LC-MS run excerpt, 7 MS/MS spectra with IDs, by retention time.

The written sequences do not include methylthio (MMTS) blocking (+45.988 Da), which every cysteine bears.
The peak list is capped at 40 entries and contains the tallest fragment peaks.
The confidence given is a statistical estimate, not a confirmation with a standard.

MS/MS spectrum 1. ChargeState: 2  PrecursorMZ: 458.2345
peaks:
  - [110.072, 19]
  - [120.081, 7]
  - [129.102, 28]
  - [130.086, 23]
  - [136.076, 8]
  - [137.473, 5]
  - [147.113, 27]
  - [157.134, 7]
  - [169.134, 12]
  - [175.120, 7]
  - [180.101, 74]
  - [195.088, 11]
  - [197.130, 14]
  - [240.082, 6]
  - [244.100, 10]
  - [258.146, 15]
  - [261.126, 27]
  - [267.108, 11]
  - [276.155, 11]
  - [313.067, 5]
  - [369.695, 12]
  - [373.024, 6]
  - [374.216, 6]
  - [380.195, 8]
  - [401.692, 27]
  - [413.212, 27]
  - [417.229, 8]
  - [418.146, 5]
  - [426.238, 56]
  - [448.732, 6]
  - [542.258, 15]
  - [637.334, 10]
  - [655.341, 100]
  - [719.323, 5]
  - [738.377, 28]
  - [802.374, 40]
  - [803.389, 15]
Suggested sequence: LM[+15.9949]LEHEK
Estimated confidence: almost certain
Molecular formula: C39H66N10O13S | Residues whose order the peaks leave open: none
Fragment matches: 110.072 is H immonium | 129.102 is y1-H2O | 130.086 is y1-NH3 | 147.113 is y1 | 197.130 is b2-CH4SO | 258.146 is y2-H2O | 261.126 is b2 | 267.108 is int(EH) | 276.155 is y2 | 369.695 is y6-CH4SO^2+ | 374.216 is b3 | 380.195 is int(LEH) | 401.692 is y6^2+ | 413.212 is y3 | 426.238 is precursor-CH4SO^2+ | 542.258 is y4 | 637.334 is y5-H2O | 655.341 is y5 | 738.377 is y6-CH4SO | 802.374 is y6

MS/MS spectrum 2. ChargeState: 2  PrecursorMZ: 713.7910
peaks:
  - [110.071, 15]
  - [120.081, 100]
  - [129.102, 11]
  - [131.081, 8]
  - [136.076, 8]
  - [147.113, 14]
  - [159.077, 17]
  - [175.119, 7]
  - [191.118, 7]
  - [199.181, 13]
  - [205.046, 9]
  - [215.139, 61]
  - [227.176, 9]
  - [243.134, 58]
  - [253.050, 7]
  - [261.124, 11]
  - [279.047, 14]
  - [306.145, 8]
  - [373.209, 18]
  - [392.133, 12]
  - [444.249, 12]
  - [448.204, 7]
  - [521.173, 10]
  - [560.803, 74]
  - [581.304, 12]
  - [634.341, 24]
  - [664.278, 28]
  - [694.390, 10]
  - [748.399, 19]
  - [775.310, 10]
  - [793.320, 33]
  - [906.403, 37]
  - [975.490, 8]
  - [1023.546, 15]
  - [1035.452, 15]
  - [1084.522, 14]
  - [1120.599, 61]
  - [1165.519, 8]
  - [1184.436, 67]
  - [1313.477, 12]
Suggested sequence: LECELESEDADK
Estimated confidence: almost certain
Molecular formula: C56H91N13O26S2 | Taxon: Rattus norvegicus | Residues whose order the peaks leave open: S7-E8, D9-D11
Fragment matches: 129.102 is y1-H2O | 147.113 is y1 | 215.139 is a2 | 243.134 is b2 | 279.047 is int(EC) | 392.133 is b3 | 448.204 is y4 | 521.173 is b4 | 664.278 is y6 | 775.310 is y7-H2O | 793.320 is y7 | 906.403 is y8 | 1035.452 is y9 | 1184.436 is y10 | 1313.477 is y11

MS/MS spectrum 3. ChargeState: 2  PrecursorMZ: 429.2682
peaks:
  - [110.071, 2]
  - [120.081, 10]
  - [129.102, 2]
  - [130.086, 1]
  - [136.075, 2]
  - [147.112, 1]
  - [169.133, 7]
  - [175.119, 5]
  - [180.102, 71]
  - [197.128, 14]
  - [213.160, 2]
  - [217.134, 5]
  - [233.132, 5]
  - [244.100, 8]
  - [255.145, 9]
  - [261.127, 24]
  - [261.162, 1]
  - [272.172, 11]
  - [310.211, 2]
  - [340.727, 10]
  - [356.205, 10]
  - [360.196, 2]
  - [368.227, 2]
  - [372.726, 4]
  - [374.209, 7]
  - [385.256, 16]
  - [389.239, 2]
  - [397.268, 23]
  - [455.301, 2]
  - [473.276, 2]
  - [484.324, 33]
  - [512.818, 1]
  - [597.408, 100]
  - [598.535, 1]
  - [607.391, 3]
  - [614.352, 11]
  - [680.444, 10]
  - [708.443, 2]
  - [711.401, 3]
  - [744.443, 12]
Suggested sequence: LM[+15.9949]LVLPR
Estimated confidence: almost certain
Molecular formula: C39H72N10O9S | Residues whose order the peaks leave open: none
Fragment matches: 175.119 is y1 | 197.128 is b2-CH4SO | 213.160 is int(LV) | 233.132 is a2 | 255.145 is y2-NH3 | 261.127 is b2 | 272.172 is y2 | 310.211 is b3-CH4SO | 340.727 is y6-CH4SO^2+ | 360.196 is int(M[+15.9949]LV) | 368.227 is y3-NH3 | 372.726 is y6^2+ | 374.209 is b3 | 385.256 is y3 | 397.268 is precursor-CH4SO^2+ | 473.276 is b4 | 484.324 is y4 | 597.408 is y5 | 680.444 is y6-CH4SO | 744.443 is y6

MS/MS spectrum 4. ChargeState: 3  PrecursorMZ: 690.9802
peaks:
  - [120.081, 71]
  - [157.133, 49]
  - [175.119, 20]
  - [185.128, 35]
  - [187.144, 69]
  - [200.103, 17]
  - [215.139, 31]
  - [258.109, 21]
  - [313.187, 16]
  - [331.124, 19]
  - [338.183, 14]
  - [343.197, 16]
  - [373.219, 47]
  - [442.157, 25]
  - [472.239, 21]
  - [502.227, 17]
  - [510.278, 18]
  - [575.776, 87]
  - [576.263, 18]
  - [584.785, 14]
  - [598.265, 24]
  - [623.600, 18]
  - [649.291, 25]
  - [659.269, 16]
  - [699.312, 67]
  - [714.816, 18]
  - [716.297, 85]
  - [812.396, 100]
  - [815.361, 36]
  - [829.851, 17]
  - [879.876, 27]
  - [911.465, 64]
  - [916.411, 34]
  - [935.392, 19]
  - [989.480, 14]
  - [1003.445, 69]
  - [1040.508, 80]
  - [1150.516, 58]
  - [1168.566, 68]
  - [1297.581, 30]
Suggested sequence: LAQTNDMFFSTVGCHPTR
Estimated confidence: almost certain
Molecular formula: C88H135N25O27S3 | Residues whose order the peaks leave open: L1-A2, T4-D6, P16-T17
Fragment matches: 120.081 is F immonium | 157.133 is a2 | 175.119 is y1 | 185.128 is b2 | 200.103 is int(AQ) | 313.187 is b3 | 331.124 is int(TND) | 373.219 is y3 | 502.227 is y9^2+ | 510.278 is y4 | 649.291 is y11^2+ | 659.269 is y5 | 714.816 is y12^2+ | 716.297 is y6 | 815.361 is y7 | 879.876 is y15^2+ | 916.411 is y8 | 935.392 is y16-NH3^2+ | 1003.445 is y9 | 1150.516 is y10 | 1297.581 is y11
Another precursor seems to contribute: TLQEVLTMEYR, charge 2, m/z 691.86; its peaks: 215.139 is b2 | 338.183 is y2 | 343.197 is b3 | 472.239 is b4 | 598.265 is y4 | 699.312 is y5 | 812.396 is y6 | 911.465 is y7 | 1040.508 is y8 | 1168.566 is y9

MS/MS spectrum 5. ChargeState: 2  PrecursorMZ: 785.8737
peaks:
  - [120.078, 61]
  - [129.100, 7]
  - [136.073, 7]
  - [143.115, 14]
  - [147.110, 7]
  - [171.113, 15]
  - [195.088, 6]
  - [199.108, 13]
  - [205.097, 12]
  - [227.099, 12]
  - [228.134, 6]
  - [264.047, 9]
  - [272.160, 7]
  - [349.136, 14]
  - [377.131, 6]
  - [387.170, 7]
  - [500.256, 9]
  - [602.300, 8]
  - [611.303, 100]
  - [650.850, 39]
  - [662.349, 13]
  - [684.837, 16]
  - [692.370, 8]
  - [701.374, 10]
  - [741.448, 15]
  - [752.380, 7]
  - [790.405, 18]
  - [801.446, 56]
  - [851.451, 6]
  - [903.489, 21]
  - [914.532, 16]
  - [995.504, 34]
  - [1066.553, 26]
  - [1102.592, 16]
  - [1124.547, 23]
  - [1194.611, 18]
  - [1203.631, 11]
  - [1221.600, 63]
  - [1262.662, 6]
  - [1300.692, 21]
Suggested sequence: CGGIQYLQSAIESR
Estimated confidence: highly likely
Molecular formula: C65H107N19O22S2 | Residues whose order the peaks leave open: C1-G3, S9-R14
Fragment matches: 264.047 is b3 | 349.136 is a4 | 377.131 is b4 | 662.349 is y6 | 790.405 is y7 | 903.489 is y8 | 1066.553 is y9 | 1194.611 is y10

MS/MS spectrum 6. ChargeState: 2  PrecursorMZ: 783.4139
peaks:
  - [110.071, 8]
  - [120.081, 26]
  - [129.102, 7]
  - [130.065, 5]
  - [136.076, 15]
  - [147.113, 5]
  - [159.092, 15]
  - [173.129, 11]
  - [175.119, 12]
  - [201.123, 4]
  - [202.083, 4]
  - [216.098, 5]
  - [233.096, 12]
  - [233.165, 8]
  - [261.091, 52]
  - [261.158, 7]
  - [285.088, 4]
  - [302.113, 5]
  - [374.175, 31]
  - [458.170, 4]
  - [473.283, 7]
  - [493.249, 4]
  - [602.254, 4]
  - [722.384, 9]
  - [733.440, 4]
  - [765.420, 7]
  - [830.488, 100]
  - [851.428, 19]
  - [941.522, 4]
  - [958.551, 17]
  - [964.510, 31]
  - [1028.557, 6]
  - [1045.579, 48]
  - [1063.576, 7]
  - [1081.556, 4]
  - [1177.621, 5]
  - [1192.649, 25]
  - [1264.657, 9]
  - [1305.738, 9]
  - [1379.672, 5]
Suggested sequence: MELFSQPFIQAVR
Estimated confidence: almost certain
Molecular formula: C72H112N18O19S | Taxon: Rattus norvegicus | Residues whose order the peaks leave open: M1-E2, F8-I9, Q10-V12
Fragment matches: 120.081 is F immonium | 175.119 is y1 | 216.098 is int(SQ) | 233.096 is a2 | 233.165 is int(LF-CO) | 261.091 is b2 | 261.158 is int(LF) | 374.175 is b3 | 473.283 is y4 | 733.440 is y6 | 830.488 is y7 | 941.522 is y8-NH3 | 958.551 is y8 | 1028.557 is y9-NH3 | 1045.579 is y9 | 1192.649 is y10 | 1305.738 is y11
Another precursor seems to contribute: WDSNVIETFDIAR, charge 2, m/z 783.39; its peaks: 302.113 is b2 | 602.254 is b5 | 722.384 is y6 | 851.428 is y7 | 964.510 is y8 | 1063.576 is y9 | 1177.621 is y10 | 1264.657 is y11 | 1379.672 is y12

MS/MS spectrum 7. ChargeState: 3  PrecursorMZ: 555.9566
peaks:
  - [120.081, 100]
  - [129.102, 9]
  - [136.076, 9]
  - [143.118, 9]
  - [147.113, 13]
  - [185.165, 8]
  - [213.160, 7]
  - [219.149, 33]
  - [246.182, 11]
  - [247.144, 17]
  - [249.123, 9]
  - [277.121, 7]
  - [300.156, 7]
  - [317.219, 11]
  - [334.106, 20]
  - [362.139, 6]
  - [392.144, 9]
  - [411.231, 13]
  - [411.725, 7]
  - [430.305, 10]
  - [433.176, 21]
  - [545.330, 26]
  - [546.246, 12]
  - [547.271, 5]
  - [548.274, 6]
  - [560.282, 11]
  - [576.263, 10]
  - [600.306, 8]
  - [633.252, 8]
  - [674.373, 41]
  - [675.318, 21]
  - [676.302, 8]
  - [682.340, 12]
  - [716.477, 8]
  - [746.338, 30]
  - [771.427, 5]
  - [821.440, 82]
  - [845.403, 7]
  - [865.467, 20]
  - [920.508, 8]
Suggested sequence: ADM[+15.9949]VIEAVFEDLAVK
Estimated confidence: almost certain
Molecular formula: C74H120N16O25S | Taxon: Rattus norvegicus | Residues whose order the peaks leave open: A1-M3, I5-A7
Fragment matches: 120.081 is F immonium | 129.102 is y1-H2O | 147.113 is y1 | 185.165 is int(VI-CO) | 213.160 is int(VI) | 219.149 is int(VF-CO) | 246.182 is y2 | 247.144 is int(VF) | 249.123 is int(FE-CO) | 277.121 is int(FE) | 300.156 is int(EAV) | 317.219 is y3 | 334.106 is b3 | 362.139 is int(DM[+15.9949]V) | 392.144 is int(FED) | 430.305 is y4 | 433.176 is b4 | 545.330 is y5 | 674.373 is y6 | 682.340 is b7-CH4SO | 746.338 is b7 | 821.440 is y7 | 845.403 is b8 | 920.508 is y8

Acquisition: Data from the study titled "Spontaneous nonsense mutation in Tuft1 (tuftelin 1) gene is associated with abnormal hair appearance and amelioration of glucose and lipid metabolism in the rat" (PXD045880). Biological source: Rattus norvegicus. Recorded for this sample: strain: BXH6 recombinant inbred; material: liver; genotype: wild type. Protease used: trypsin. Acquired on Orbitrap Exploris 480 with HCD.